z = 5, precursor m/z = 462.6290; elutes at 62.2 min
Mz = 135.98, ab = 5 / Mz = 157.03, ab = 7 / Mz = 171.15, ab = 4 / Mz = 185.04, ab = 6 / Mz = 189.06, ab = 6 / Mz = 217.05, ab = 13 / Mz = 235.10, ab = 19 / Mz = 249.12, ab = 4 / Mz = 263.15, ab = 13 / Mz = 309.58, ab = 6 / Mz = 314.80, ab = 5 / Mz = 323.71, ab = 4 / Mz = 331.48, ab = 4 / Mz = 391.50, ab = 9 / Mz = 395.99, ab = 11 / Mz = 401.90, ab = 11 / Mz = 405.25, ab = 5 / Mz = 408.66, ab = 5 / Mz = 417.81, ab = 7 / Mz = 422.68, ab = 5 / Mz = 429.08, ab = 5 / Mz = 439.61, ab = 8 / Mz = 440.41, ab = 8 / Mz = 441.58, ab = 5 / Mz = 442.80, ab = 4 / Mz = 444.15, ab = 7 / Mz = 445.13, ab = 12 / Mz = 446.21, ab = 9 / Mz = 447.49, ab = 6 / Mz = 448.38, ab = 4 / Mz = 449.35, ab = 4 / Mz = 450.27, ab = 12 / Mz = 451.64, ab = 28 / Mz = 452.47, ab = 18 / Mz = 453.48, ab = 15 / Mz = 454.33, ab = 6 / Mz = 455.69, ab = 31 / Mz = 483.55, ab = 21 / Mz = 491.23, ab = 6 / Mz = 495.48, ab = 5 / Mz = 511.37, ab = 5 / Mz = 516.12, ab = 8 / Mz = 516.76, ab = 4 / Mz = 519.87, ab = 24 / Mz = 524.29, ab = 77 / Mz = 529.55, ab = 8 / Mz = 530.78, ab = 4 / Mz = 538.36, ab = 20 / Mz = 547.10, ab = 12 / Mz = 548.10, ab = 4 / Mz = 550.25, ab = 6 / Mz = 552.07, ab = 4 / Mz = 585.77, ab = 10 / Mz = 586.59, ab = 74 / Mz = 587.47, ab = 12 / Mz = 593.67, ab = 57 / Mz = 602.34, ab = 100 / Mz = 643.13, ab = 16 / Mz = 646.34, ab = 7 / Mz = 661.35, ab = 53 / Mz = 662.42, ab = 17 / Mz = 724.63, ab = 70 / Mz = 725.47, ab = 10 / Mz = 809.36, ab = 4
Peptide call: SESRSDTVYLPRDESFGHVK
Confidence: 98%
Other contenders: none
Modified residues: none; Theoretical neutral mass: 2308.1084 Da; Error: +0.1 ppm; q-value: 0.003; Observed mass: 2308.109 Da; Order taken from the database: S1-E2, S3-S5, D6-V8, Y9-L10, P11-F16, G17-K20
Peak annotations: 440.41 y4, 586.59 y10++, 391.50 y10+++, 724.63 y12++, 483.55 y12+++, 217.05 b2, 547.10 b5, 189.06 a2, 643.13 y11++ or b17+++, 135.98 immonium Y, 548.10 b5 isotope

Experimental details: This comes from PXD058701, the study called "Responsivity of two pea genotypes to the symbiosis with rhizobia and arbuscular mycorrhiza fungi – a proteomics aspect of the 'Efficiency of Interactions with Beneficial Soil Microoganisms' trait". Biological source: Lathyrus oleraceus. Conditions of this sample: strain: k-3358 (low responsive); material: root; treatment: non-inoculated control; time: 4 weeks growth; medium: non-sterile soil. Protease: trypsin. Instrument: LTQ Orbitrap, CID. Fragment masses are of low resolution, good to about 0.5 m/z.